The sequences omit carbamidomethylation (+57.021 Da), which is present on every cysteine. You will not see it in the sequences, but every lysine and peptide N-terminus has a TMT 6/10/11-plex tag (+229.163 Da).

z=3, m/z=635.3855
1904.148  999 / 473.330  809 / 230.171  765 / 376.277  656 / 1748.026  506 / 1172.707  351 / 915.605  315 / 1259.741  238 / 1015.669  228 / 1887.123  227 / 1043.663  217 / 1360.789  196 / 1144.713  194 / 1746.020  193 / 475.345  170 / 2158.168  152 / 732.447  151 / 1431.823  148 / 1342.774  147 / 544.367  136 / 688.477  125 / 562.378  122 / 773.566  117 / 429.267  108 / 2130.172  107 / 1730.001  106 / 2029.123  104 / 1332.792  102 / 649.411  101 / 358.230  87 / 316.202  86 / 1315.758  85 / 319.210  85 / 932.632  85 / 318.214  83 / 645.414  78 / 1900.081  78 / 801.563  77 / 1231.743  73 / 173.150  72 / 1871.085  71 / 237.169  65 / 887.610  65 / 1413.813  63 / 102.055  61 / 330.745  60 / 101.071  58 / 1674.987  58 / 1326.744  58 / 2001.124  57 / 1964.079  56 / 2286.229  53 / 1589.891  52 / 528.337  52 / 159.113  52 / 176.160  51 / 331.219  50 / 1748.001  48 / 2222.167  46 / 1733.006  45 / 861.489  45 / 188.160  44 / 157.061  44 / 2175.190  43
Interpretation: TKLNQESTAPK (confidence 99%)
Mods: only the fixed ones
Formula: C75[13C]12H149N18[15N]3O25
Precursor error: -0.0 ppm
Intensity explained: 65%
Bonds covered: 10 of 10
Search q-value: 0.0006
From protein: Mediator of DNA damage checkpoint protein 1 (MDC1, Q14676)
Location: 1884-1894
Species: Homo sapiens
Precursor neutral mass: 1903.135 Da
Matched peaks: 101.071: imm Q; 102.055: imm E; 230.171: cleaved tag; 237.169: y2^2; 331.219: b1; 376.277: y1; 473.330: y2; 544.367: y3; 645.414: y4; 688.477: b2; 732.447: y5; 773.566: a3; 801.563: b3; 861.489: y6; 887.610: a4; 915.605: b4; 1015.669: a5; 1043.663: b5; 1144.713: a6; 1172.707: b6; 1231.743: a7; 1259.741: b7; 1332.792: a8; 1342.774: b8-H2O; 1360.789: b8; 1413.813: b9-H2O; 1431.823: b9; 1904.148: parent

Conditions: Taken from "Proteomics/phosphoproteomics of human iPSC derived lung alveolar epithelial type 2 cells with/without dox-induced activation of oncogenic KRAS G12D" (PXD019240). Material from Homo sapiens was analysed. Sample details: strain: iPSC line with NKX2-1 GFP and SFTPC tdTomato reporters; material: iPSC-derived alveolar epithelial type 2 cells; genotype: doxycycline-inducible KRAS G12D in AAVS1; extract: whole proteome; tmt mix: doxycycline vs vehicle. Digestion enzyme: trypsin. Acquired on Q Exactive HF-X. The peak lists were processed by MaxQuant, which moves fragments of known charge to their 1+ m/z.